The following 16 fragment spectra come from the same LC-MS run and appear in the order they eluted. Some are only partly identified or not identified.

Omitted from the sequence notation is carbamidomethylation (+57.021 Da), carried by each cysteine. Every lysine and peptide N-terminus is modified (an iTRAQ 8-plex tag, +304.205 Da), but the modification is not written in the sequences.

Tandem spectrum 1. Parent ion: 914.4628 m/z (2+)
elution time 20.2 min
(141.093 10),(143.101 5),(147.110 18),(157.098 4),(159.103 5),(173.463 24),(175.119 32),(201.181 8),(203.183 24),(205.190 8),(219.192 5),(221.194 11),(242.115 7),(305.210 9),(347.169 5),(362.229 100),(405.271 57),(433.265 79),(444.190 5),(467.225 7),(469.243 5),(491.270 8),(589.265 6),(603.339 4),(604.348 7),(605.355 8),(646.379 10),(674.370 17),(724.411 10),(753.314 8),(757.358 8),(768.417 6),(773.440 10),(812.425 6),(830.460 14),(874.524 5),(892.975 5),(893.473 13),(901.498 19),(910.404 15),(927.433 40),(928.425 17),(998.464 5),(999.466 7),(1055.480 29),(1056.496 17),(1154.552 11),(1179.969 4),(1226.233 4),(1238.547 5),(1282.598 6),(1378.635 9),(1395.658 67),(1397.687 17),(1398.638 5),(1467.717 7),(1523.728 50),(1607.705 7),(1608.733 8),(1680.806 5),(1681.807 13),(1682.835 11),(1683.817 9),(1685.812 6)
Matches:
1) GAP[Oxidation]GAVGAP[Oxidation]GPAGANGDR (confidence 0.75)
Measured neutral mass: 1826.911 Da
Ion assignments:
157.098 → int. VG
175.119 → y1
305.210 → intact tag
347.169 → y3
362.229 → b1
405.271 → a2
433.265 → b2
444.190 → y4-NH3
467.225 → int. P[Oxidation]GPAGA
589.265 → y6
603.339 → b4
646.379 → a5
674.370 → b5
757.358 → y8
773.440 → b6
830.460 → b7
901.498 → b8
910.404 → y10-NH3
927.433 → y10
998.464 → y11
1055.480 → y12
1154.552 → y13
1282.598 → y15
1378.635 → y16-NH3
1395.658 → y16

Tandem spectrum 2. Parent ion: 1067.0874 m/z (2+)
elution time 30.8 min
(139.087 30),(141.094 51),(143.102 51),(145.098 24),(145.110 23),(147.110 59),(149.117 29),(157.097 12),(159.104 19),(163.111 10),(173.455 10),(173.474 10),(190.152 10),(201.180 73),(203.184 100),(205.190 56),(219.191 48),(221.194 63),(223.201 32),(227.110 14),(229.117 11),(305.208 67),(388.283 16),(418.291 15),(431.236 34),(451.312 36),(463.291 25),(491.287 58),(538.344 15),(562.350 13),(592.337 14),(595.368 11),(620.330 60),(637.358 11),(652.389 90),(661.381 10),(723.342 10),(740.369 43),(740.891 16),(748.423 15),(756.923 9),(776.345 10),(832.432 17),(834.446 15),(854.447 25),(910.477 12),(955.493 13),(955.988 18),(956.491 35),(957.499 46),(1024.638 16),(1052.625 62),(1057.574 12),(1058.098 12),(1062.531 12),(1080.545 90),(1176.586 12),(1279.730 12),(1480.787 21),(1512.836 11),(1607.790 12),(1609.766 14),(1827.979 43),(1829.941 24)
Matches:
1) WEKPESDGGSK via the M+1 peak (confidence 0.99)
Modifications: only the fixed ones; Share of listed intensity explained: 32%; Bond coverage: 8 of 10; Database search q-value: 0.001; Measured neutral mass: 2132.160 Da (M+1 peak)
Ion assignments:
451.312 → y1
463.291 → a1
491.287 → b1
538.344 → y2
592.337 → a2
595.368 → y3
620.330 → b2
652.389 → y4
740.891 → b7^2
756.923 → y9^2
832.432 → b10-H2O^2
854.447 → y6
1024.638 → a3
1052.625 → b3
1057.574 → p-H2O^2
1062.531 → y8-H2O
1080.545 → y8
1480.787 → b7
1512.836 → y9

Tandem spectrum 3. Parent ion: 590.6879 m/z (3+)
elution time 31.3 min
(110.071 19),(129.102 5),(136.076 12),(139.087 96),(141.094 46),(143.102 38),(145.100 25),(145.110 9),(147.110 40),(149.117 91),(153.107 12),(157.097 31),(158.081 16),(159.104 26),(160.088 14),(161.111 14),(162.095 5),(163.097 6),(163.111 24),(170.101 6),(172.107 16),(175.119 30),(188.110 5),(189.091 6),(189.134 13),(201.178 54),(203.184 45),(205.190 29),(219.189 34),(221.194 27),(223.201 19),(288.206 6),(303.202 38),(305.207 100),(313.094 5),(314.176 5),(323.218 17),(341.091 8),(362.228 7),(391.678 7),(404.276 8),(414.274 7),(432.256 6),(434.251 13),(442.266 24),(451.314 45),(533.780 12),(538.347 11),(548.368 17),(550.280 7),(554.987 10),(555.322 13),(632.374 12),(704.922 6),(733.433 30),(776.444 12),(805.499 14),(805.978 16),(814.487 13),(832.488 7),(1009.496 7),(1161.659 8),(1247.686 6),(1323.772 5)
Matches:
1) GGSKSISISVAR (confidence 0.50)
Measured neutral mass: 1769.042 Da
Ion assignments:
175.119 → y1
362.228 → b1
432.256 → y4
632.374 → y6
704.922 → y11^2
814.487 → y8-H2O
832.488 → y8

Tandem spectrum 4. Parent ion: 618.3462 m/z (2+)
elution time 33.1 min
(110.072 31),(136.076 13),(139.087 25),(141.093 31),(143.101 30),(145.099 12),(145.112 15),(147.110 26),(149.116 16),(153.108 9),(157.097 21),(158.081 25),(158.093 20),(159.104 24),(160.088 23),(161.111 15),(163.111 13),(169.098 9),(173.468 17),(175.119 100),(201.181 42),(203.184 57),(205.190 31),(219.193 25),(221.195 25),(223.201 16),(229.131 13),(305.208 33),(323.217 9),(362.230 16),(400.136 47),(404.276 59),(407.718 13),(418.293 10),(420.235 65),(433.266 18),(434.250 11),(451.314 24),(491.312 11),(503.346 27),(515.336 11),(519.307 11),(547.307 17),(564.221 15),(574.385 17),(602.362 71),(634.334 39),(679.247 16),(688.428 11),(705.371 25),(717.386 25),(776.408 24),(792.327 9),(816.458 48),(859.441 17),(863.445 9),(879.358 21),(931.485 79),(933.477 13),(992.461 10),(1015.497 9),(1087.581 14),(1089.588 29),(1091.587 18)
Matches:
1) DVDAATLAR (confidence 0.99)
Modifications: only the fixed ones; Share of listed intensity explained: 30%; Bond coverage: 6 of 8; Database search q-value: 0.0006; Measured neutral mass: 1234.678 Da
Ion assignments:
158.093 → y1-NH3
175.119 → y1
229.131 → y2-NH3
420.235 → b1
491.312 → a2
519.307 → b2
602.362 → y6
634.334 → b3
705.371 → b4
717.386 → y7
776.408 → b5
816.458 → y8
859.441 → b6-H2O

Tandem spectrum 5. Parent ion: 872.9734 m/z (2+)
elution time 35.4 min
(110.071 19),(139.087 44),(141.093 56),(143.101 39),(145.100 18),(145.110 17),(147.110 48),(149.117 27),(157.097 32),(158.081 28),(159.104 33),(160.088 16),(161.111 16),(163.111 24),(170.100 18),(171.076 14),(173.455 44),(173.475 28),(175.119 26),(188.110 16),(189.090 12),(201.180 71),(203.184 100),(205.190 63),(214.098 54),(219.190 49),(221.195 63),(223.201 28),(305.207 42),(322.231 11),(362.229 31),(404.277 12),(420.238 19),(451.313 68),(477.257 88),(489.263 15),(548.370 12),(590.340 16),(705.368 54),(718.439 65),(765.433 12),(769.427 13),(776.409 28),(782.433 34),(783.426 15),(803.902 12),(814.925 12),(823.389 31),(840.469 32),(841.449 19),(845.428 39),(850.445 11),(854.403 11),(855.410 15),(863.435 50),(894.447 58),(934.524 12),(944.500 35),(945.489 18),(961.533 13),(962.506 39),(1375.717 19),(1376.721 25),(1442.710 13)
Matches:
1) GDLDASVPSM[Oxidation]K via the M+1 peak (confidence 0.80)
2) GDLDASVP[Oxidation]SMK via the M+1 peak (confidence 0.15)
Same sequence; the site is what is uncertain.
Measured neutral mass: 1743.932 Da (M+1 peak)
Ion assignments under the best match:
362.229 → b1
451.313 → y1
477.257 → b2
590.340 → b3
705.368 → b4
718.439 → y4-CH4SO
776.409 → b5
782.433 → y4
840.469 → p-CH4SO^2
845.428 → b6-H2O
863.435 → b6
944.500 → b7-H2O
962.506 → b7

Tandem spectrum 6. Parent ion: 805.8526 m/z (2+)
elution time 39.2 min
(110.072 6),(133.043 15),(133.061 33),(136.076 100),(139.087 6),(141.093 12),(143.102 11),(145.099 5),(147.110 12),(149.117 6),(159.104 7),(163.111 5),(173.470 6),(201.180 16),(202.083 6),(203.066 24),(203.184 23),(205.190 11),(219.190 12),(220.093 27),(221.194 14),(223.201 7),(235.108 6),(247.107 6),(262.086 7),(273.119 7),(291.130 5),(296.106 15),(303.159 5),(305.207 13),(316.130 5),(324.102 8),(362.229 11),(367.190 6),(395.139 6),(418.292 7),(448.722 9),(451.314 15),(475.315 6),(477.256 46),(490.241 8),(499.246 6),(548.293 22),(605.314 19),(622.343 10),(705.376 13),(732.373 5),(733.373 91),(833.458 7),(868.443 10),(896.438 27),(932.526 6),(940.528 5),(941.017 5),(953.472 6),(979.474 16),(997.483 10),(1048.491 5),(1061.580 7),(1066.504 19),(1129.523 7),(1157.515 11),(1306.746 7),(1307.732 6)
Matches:
1) GDAGQYTCYASN (confidence 0.99)
Modifications: only the fixed ones; Share of listed intensity explained: 62%; Bond coverage: 11 of 11; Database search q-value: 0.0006; Measured neutral mass: 1609.691 Da
Ion assignments:
133.043 → imm(C(cam))
133.061 → y1
136.076 → imm(Y)
202.083 → y2-H2O
203.066 → y2-NH3
220.093 → y2
235.108 → int. YA
262.086 → int. TC
273.119 → y3-H2O
291.130 → y3
296.106 → int. CY-CO
324.102 → int. CY
362.229 → b1
395.139 → int. CYA
477.256 → b2
548.293 → b3
605.314 → b4
705.376 → a5
733.373 → b5
868.443 → a6
896.438 → b6
979.474 → b7-H2O
997.483 → b7
1129.523 → a8
1157.515 → b8

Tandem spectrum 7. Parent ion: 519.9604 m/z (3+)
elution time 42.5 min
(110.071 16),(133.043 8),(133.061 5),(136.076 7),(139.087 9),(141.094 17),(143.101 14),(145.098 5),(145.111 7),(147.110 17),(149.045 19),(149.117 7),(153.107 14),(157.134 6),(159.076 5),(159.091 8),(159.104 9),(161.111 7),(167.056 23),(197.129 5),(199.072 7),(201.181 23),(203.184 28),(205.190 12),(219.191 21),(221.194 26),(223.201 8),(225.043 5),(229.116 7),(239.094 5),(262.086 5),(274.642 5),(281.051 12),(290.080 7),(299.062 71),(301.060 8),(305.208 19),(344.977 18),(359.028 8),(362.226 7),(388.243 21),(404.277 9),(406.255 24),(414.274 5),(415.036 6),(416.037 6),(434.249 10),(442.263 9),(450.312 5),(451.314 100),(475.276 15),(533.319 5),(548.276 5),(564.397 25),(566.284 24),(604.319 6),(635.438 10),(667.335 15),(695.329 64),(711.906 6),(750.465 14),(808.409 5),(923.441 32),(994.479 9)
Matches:
1) TCEIDALK (confidence 0.99)
Modifications: only the fixed ones; Share of listed intensity explained: 38%; Bond coverage: 7 of 7; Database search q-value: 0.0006; Measured neutral mass: 1556.859 Da
Ion assignments:
133.043 → imm(C(cam))
305.208 → intact tag
406.255 → b1
451.314 → y1
548.276 → b2-H2O
564.397 → y2
566.284 → b2
635.438 → y3
667.335 → a3
695.329 → b3
750.465 → y4
808.409 → b4
923.441 → b5
994.479 → b6

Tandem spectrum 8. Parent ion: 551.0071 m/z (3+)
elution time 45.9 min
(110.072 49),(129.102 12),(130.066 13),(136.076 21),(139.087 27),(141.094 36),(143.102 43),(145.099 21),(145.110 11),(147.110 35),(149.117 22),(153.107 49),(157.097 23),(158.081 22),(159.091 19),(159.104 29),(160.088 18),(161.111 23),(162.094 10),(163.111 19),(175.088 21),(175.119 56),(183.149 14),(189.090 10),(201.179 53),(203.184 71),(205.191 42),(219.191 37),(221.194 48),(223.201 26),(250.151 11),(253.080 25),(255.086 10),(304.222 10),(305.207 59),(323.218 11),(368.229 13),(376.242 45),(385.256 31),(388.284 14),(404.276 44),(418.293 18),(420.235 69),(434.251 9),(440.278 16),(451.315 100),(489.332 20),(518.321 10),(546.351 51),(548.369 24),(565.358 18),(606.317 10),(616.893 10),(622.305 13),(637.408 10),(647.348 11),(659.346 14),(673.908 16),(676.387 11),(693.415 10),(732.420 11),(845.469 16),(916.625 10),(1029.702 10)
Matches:
1) DW[Oxidation]LVKPIR (confidence 0.40)
Measured neutral mass: 1649.999 Da
Ion assignments:
159.091 → imm(W)
175.119 → y1
368.229 → y3-NH3
385.256 → y3
420.235 → b1
622.305 → b2
673.908 → b6-NH3^2
916.625 → y5
1029.702 → y6

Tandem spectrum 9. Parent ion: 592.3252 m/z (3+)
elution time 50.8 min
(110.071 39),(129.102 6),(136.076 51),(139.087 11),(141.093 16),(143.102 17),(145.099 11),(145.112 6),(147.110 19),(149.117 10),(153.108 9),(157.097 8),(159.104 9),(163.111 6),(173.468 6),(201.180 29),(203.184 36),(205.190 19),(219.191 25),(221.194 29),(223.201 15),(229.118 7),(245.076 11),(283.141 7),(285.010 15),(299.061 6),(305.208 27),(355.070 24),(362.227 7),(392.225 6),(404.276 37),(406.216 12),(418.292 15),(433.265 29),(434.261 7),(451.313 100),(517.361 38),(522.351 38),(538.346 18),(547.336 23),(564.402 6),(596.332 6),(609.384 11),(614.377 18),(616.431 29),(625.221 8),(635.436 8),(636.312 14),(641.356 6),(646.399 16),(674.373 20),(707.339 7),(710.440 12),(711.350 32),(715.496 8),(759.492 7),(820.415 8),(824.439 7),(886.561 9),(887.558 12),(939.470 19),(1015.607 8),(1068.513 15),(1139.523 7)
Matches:
1) QYDIDEALAK via the M+1 peak (confidence 0.90)
Modifications: only the fixed ones; Share of listed intensity explained: 29%; Bond coverage: 9 of 9; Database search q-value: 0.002; Measured neutral mass: 1773.954 Da (M+1 peak)
Ion assignments:
136.076 → imm(Y)
433.265 → b1
451.313 → y1
522.351 → y2
596.332 → b2
635.436 → y3
711.350 → b3
824.439 → b4
939.470 → b5
1068.513 → b6
1139.523 → b7

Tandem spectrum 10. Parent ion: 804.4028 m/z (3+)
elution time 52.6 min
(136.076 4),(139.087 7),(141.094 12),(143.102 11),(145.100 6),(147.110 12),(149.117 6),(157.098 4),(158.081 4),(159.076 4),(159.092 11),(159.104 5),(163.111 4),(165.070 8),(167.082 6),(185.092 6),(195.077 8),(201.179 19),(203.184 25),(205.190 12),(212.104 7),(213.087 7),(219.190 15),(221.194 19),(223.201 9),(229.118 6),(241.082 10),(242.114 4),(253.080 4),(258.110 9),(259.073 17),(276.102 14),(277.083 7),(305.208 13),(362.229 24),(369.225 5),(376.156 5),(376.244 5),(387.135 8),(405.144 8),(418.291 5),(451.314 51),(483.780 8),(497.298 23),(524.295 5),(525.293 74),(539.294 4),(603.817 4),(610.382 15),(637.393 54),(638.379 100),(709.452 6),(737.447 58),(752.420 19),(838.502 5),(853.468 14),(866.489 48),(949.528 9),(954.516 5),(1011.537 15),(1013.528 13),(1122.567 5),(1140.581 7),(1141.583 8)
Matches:
1) GYIVEM[Oxidation]QEEGTTDWK via the M+1 peak (confidence 0.99)
Modifications: oxidation on M6; Share of listed intensity explained: 69%; Bond coverage: 14 of 14; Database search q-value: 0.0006; Measured neutral mass: 2410.187 Da (M+1 peak)
Ion assignments:
136.076 → imm(Y)
159.076 → int. GT
159.092 → imm(W)
229.118 → int. VE
258.110 → int. QE
259.073 → int. EM[Oxidation]-H2O
276.102 → int. M[Oxidation]Q
277.083 → int. EM[Oxidation]
362.229 → b1
387.135 → int. EM[Oxidation]Q-H2O
405.144 → int. EM[Oxidation]Q
451.314 → y1
497.298 → a2
525.293 → b2
610.382 → a3
637.393 → y2
638.379 → b3
709.452 → a4
737.447 → b4
752.420 → y3
853.468 → y4
866.489 → b5
949.528 → b6-CH4SO
954.516 → y5
1011.537 → y6
1013.528 → b6
1122.567 → y7-H2O
1140.581 → y7
1141.583 → b7

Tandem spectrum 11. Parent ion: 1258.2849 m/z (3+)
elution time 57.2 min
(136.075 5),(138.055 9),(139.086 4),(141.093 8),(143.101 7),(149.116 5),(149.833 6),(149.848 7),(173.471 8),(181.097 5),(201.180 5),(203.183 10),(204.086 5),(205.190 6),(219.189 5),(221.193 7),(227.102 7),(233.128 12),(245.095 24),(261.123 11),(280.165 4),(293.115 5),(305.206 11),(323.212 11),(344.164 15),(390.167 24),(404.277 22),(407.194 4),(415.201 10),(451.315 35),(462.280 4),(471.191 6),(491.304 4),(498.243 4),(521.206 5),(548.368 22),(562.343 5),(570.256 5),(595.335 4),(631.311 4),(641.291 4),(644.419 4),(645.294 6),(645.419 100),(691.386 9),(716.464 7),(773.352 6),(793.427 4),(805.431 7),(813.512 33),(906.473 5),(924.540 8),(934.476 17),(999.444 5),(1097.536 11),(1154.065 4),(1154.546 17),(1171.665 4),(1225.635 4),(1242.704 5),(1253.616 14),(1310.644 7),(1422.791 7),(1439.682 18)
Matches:
1) VSAENEYGVGEPYEMPEPM[Oxidation]VATEQPAPPK via the M+2 peak (confidence 0.80)
2) VSAENEYGVGEPYEMPEP[Oxidation]MVATEQPAPPK via the M+2 peak (confidence 0.15)
Same sequence; the site is what is uncertain.
Measured neutral mass: 3771.833 Da (M+2 peak)
Ion assignments under the best match:
136.075 → imm(Y)
227.102 → int. EP
233.128 → int. PY-CO
245.095 → int. PM[Oxidation]
261.123 → int. PY
323.212 → y3^2
344.164 → int. PM[Oxidation]V
404.277 → b1
415.201 → int. PM[Oxidation]VA
451.315 → y1
471.191 → int. PEPM[Oxidation]
491.304 → b2
521.206 → int. PYEM
548.368 → y2
562.343 → b3
570.256 → int. PEPM[Oxidation]V
641.291 → int. PEPM[Oxidation]VA
645.419 → y3
691.386 → b4
716.464 → y4
793.427 → y12^2
805.431 → b5
813.512 → y5
906.473 → y14^2
924.540 → y6-NH3
934.476 → b6
1097.536 → b7
1154.546 → b8
1171.665 → y8
1225.635 → a9
1242.704 → y9
1253.616 → b9
1310.644 → b10
1439.682 → b11

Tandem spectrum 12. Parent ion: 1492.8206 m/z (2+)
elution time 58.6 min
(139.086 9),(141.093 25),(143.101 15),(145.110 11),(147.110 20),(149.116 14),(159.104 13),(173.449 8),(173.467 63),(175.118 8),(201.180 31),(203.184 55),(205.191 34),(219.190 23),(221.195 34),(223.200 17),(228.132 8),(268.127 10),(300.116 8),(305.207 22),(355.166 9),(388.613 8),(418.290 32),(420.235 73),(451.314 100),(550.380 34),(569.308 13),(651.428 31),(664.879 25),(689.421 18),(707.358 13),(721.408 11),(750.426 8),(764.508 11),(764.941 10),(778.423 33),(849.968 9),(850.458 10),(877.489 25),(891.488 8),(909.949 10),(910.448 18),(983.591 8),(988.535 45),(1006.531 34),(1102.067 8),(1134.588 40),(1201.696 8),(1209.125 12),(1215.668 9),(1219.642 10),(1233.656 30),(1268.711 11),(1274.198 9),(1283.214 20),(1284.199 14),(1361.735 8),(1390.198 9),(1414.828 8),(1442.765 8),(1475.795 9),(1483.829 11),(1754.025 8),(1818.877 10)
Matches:
1) DIRPSDIVQISSTPTSSMLTVK via the M+1 peak (confidence 0.85)
Modifications: only the fixed ones; Share of listed intensity explained: 31%; Bond coverage: 7 of 21; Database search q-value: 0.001; Measured neutral mass: 2983.627 Da (M+1 peak)
Ion assignments:
300.116 → int. PSD
305.207 → intact tag
420.235 → b1
451.314 → y1
550.380 → y2
651.428 → y3
689.421 → b3
764.508 → y4
849.968 → b13-H2O^2
850.458 → b13-NH3^2
988.535 → b6
1102.067 → b18-NH3^2
1209.125 → b20-NH3^2
1274.198 → y21-NH3^2

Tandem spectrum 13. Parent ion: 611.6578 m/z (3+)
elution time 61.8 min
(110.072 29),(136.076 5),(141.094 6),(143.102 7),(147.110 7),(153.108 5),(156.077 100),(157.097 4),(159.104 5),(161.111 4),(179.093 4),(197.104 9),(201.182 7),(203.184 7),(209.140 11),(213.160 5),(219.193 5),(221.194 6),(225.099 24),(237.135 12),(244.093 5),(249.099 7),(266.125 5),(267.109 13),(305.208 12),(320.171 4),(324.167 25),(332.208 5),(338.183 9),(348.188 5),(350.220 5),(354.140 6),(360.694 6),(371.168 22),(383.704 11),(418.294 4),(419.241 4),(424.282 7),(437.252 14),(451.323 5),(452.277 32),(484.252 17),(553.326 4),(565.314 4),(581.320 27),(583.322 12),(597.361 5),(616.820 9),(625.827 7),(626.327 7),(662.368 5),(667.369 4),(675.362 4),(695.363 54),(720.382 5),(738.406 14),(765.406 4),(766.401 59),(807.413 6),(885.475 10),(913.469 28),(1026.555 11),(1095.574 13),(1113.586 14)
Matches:
1) FENAFLSHVISQH (confidence 0.99)
Modifications: only the fixed ones; Share of listed intensity explained: 82%; Bond coverage: 11 of 12; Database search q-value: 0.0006; Measured neutral mass: 1831.952 Da
Ion assignments:
110.072 → imm(H)
156.077 → y1
197.104 → int. SH-CO
209.140 → int. HV-CO
213.160 → int. VI
225.099 → int. SH
237.135 → int. HV
244.093 → int. EN
266.125 → y2-H2O
267.109 → y2-NH3
320.171 → int. LSH-H2O
324.167 → int. SHV
338.183 → int. LSH
350.220 → int. HVI
354.140 → y3-NH3
360.694 → y6^2
371.168 → y3
424.282 → a1
437.252 → int. LSHV
452.277 → b1
484.252 → y4
553.326 → a2
565.314 → y5-H2O
581.320 → b2
583.322 → y5
616.820 → b8-H2O^2
625.827 → b8^2
626.327 → b8^2 13C
667.369 → a3
675.362 → b9^2
695.363 → b3
720.382 → y6
738.406 → a4
766.401 → b4
807.413 → y7
885.475 → a5
913.469 → b5
1026.555 → b6
1095.574 → b7-H2O
1113.586 → b7

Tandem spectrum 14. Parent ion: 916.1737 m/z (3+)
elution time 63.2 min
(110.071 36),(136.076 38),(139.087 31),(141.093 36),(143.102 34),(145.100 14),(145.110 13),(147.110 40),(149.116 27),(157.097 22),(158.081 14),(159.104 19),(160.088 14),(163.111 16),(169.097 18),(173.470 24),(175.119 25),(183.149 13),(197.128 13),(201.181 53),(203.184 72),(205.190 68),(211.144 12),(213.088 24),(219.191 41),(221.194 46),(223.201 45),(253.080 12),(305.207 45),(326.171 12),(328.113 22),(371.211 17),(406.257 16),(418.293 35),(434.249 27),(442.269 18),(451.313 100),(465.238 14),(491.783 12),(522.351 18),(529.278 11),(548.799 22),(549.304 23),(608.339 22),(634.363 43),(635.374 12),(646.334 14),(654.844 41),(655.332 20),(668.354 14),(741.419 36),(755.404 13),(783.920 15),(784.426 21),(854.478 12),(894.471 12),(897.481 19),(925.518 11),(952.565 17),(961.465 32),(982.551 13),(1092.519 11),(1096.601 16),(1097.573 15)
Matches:
1) EAYKDFFGINPISGFK via the M+1 peak (confidence 0.45)
2) EAYKDFFGIN[Deamidated]PISGFK (confidence 0.15)
Deamidation and a 13C precursor both add about 1 Da.
Measured neutral mass: 2745.499 Da (M+1 peak)
Ion assignments under the best match:
136.076 → imm(Y)
406.257 → a1
434.249 → b1
451.313 → y1
608.339 → b5^2
668.354 → b3
755.404 → b7^2
783.920 → b8^2
784.426 → b8^2 13C
897.481 → b10^2
952.565 → y6

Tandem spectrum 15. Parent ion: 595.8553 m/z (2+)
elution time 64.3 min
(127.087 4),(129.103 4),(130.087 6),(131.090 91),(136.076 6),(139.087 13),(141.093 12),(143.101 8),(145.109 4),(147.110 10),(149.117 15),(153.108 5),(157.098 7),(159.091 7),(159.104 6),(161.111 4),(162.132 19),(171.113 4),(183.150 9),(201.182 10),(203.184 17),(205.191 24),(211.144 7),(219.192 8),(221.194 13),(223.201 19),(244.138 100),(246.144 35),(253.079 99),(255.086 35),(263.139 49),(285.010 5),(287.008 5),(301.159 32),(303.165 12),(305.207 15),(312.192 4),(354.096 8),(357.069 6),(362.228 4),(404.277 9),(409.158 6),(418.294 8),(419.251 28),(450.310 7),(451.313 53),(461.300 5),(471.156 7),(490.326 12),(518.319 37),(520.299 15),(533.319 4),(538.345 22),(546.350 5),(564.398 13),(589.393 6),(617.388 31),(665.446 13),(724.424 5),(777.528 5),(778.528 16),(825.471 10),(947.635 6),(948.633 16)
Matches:
1) NVVPLTPF (confidence 0.85)
Modifications: only the fixed ones; Share of listed intensity explained: 15%; Bond coverage: 4 of 7; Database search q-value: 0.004; Measured neutral mass: 1189.696 Da
Ion assignments:
263.139 → y2
419.251 → b1
490.326 → a2
518.319 → b2
589.393 → a3
617.388 → b3

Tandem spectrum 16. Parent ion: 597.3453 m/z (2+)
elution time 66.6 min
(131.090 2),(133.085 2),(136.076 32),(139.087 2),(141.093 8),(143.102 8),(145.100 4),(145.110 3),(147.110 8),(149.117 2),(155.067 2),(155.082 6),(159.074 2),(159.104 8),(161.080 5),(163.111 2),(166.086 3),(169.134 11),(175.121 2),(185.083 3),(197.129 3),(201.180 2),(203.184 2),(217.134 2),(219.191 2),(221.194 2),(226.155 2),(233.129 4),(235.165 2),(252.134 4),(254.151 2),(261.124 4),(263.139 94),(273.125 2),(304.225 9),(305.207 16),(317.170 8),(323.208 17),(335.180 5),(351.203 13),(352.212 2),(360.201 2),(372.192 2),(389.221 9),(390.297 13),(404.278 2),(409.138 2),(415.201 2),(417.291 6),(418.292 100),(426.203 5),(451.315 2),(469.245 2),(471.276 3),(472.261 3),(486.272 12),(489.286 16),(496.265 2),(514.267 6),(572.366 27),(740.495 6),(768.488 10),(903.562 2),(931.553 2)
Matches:
1) LPGPVYPF (confidence 0.95)
Modifications: only the fixed ones; Share of listed intensity explained: 64%; Bond coverage: 5 of 7; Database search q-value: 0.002; Measured neutral mass: 1192.676 Da
Ion assignments:
136.076 → imm(Y)
155.082 → int. PG
166.086 → y1
169.134 → int. PV-CO
197.129 → int. PV
233.129 → int. YP-CO
252.134 → int. PGP
254.151 → int. GPV
261.124 → int. YP
263.139 → y2
351.203 → int. PGPV
390.297 → a1
418.292 → b1
426.203 → y3
514.267 → int. PGPVY
572.366 → b3
740.495 → a5
768.488 → b5
903.562 → a6
931.553 → b6

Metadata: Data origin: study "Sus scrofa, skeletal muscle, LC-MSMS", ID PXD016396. Sampled organism(s): Sus scrofa domesticus. The sample: run type: fraction series; strain: Duroc x Landrace x Large White crossbred; material: longissimus dorsi skeletal muscle; multiplexed diets: control (1.31% lysine), lysine deficiency (0.83% lysine), lysine rescue, pooled reference; fraction: 8. The proteins were cleaved with trypsin. Tandem mass spectra were obtained on Orbitrap Fusion by means of HCD fragmentation.